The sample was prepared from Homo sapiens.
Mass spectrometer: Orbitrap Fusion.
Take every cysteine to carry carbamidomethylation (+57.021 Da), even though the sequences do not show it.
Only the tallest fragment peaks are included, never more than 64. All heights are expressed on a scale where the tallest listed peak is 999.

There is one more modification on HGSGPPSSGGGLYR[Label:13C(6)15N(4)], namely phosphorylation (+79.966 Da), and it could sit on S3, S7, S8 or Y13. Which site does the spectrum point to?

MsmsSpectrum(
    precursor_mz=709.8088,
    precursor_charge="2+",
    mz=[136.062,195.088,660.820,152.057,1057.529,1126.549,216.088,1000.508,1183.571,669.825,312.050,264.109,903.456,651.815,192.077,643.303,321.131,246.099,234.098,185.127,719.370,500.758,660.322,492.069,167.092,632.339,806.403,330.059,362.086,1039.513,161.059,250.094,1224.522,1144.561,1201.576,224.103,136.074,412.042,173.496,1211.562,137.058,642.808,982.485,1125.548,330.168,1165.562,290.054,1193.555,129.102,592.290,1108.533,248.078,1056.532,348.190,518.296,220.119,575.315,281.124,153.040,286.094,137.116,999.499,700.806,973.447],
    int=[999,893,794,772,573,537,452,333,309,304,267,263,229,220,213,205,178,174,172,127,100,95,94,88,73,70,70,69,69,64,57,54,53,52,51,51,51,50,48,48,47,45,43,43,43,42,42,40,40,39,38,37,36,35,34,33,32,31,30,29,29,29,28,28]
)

Localized to S3: HGS[Phospho]GPPSSGGGLYR[Label:13C(6)15N(4)]. A modification at S3 accounts for y9 at 903.456, y10 at 1000.508 and y11 at 1057.529, whereas one at S7 does not. ion(s): y9 at 903.456, y10 at 1000.508 and y11 at 1057.529 | fits: S3 | does not fit: S8. Ion(s) y9 at 903.456, y10 at 1000.508 and y11 at 1057.529: match for S3, no match for Y13.

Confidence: 99%
Peak labels: y1 +R[Label:13C(6)15N(4)] (185.13), y2 +Y (348.19), y4 +GL (518.30), y5 +G (575.32), y6 +G (632.34), y7 +S (719.37), y8 +S (806.40), y9 +P (903.46), y10 +P (1000.51), y10++ (500.76), y11 +G (1057.53), y12 +S[Phospho] (1224.52), b2 +HG (195.09), b3 +S[Phospho] (362.09), y11-H2O (1039.51), y12-H3PO4 (1126.55), y13-H3PO4 (1183.57), y13-H3PO4++ (592.29), b3-H3PO4 (264.11), b4-H3PO4 (321.13), b12-H3PO4 (973.45), a2 (167.09), prec-H3PO4++ (660.82), prec-H2O++ (700.81), imm(Y) (136.07)